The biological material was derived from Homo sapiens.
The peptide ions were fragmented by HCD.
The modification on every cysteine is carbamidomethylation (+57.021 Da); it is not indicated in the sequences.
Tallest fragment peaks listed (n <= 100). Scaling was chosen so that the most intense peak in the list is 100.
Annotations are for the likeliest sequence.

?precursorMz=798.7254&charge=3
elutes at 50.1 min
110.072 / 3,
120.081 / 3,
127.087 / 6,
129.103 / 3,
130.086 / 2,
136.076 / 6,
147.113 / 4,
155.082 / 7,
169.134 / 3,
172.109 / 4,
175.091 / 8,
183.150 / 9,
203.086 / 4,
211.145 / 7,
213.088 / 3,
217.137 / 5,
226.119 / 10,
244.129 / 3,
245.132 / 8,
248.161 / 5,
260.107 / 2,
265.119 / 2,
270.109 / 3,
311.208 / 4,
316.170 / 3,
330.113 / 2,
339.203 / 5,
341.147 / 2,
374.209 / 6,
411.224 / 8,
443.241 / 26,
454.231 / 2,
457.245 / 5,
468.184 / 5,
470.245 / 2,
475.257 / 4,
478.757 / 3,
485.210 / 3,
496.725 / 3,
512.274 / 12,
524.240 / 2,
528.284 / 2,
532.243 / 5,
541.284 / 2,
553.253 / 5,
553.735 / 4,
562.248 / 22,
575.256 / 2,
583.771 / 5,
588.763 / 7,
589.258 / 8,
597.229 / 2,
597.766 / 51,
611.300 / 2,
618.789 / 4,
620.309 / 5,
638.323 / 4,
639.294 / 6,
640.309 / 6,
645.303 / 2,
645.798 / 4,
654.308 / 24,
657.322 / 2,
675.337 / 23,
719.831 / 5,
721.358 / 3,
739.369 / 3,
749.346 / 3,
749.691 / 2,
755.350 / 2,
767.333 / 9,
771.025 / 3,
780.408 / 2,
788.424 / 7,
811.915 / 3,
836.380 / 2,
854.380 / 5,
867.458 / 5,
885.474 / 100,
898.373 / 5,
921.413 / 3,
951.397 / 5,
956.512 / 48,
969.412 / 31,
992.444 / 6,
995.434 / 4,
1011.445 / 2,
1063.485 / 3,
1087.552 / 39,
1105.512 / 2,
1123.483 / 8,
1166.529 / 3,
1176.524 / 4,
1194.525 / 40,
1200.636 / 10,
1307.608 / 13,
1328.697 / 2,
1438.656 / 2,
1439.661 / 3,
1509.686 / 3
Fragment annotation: 147.113 (y1); 248.161 (y2); 411.224 (y3); 512.274 (y4); 675.337 (y5); 788.424 (y6); 885.474 (y7); 443.241 (y7²⁺); 956.512 (y8); 478.757 (y8²⁺); 1087.552 (y9); 1200.636 (y10); 1328.697 (y12); 203.086 (b2); 260.107 (b3); 639.294 (b6); 854.380 (b8); 969.412 (b9); 485.210 (b9²⁺); 1123.483 (b11); 562.248 (b11²⁺); 1194.525 (b12); 597.766 (b12²⁺); 1307.608 (b13); 654.308 (b13²⁺); 1438.656 (b14); 719.831 (b14²⁺); 1509.686 (b15); 755.350 (b15²⁺); 129.103 (y1-H2O); 130.086 (y1-NH3); 657.322 (y5-H2O); 867.458 (y7-H2O); 470.245 (y8-NH3²⁺); 836.380 (b8-H2O); 951.397 (b9-H2O); 553.735 (b11-NH3²⁺); 1176.524 (b12-H2O); 588.763 (b12-H2O²⁺); 589.258 (b12-NH3²⁺); 645.303 (b13-H2O²⁺); 645.798 (b13-NH3²⁺); 175.091 (a2); 611.300 (a6); 1166.529 (a12); 127.087 (int(PG-CO)); 155.082 (int(PG)); 183.150 (int(PI-CO)); 211.145 (int(PI)); 213.088 (int(DP)); 217.137 (int(LM-CO)); 226.119 (int(PGA)); 245.132 (int(LM)); 265.119 (int(YT)); 270.109 (int(DPG)); 316.170 (int(ALM)); 339.203 (int(PGAL)); 341.147 (int(QDP)); 374.209 (int(PIY)); 468.184 (int(HSQD)); 475.257 (int(PIYT)); 541.284 (int(PGALMA)); 638.323 (int(PIYTY)); 739.369 (int(PIYTYT)); 110.072 (immonium H); 136.076 (immonium Y); 1439.661 (b14 13C)
Top candidate: AMGLEHSQDPGALMAPIYTYTK (prob. 99%)
Modifications: none
Elemental formula: C106H164N26O33S2
Share of listed intensity explained: 85%
Bonds covered: 17 of 21
From protein: 72 kDa type IV collagenase (MMP2, P08253)
Residues: 408-429
Protein's organism: Homo sapiens
Neutral mass: 2393.154 Da
Order taken from the database: A1-M2, L4-H6, S7-Q8